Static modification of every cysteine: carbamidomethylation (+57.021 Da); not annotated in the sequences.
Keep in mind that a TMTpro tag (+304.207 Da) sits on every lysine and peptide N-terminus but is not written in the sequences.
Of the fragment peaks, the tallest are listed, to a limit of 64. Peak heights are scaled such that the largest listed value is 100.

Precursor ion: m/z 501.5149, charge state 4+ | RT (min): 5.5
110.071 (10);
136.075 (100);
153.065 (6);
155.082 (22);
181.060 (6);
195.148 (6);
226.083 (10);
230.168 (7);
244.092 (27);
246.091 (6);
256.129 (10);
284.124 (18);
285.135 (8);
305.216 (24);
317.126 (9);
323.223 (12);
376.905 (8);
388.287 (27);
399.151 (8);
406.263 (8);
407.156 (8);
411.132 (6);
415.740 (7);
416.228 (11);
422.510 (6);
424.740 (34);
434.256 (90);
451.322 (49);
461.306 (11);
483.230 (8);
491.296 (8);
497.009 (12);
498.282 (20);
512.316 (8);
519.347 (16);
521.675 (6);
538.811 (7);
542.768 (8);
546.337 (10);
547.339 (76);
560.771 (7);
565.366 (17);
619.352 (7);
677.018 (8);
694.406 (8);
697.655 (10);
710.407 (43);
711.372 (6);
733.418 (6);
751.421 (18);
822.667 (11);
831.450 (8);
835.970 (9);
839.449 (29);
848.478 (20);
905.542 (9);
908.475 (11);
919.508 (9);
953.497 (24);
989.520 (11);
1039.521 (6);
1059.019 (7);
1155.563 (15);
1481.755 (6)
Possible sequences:
1. EIYENMAPGENK	0.99
Mass error: -1.1 ppm
Backbone bonds with an ion: 11 of 11
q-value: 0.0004
Protein match: 26S proteasome non-ATPase regulatory subunit 2 (PSMD2, Q13200)
Location: 108-119
Species: Homo sapiens
Fragment matches: {"136.08": "imm Y", "155.08": "int. PG", "226.08": "int. EN-H2O", "244.09": "int. EN", "246.09": "int. NM", "284.12": "int. PGE", "305.22": "whole tag", "317.13": "int. NMA", "406.26": "a1", "407.16": "int. YEN", "415.74": "y5-H2O²⁺", "416.23": "y5-NH3²⁺", "424.74": "y5²⁺", "434.26": "b1", "451.32": "y1", "497.01": "prec-H2O⁴⁺", "519.35": "a2", "547.34": "b2", "565.37": "y2", "694.41": "y3", "710.41": "b3", "733.42": "y4-H2O", "751.42": "y4", "831.45": "y5-NH3", "839.45": "b4", "848.48": "y5", "919.51": "y6", "953.50": "b5", "1155.56": "b7"}

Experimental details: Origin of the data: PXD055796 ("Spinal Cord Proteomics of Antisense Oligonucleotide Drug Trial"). In terms of species, the sample is from Homo sapiens. Conditions of this sample: run type: fraction series; material: spinal cord tissue; extract: high-pH reversed-phase peptide fraction; fraction: 60. Digestion: trypsin. MS2 spectra: HCD, acquired on Orbitrap Astral.